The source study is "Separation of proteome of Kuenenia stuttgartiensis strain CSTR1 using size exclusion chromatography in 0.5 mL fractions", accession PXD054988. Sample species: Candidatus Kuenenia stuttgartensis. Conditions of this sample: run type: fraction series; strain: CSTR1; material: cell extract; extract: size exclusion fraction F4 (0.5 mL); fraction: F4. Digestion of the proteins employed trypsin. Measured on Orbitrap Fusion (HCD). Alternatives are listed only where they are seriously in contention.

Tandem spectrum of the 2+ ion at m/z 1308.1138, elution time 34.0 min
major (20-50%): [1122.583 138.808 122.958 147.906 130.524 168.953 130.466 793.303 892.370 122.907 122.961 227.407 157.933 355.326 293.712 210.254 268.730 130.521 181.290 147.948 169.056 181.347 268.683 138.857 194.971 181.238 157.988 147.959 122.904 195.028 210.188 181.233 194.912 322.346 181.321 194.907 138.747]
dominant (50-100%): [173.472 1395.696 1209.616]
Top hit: DAGYGEAEVQSIWSGENLTQFVSK
Certainty: 60%
Lower-ranked matches: n/a
Fragment matches: 1395.696: y12+, 1209.616: y11+, 1122.583: y10+, 793.303: b8+, 892.370: b9+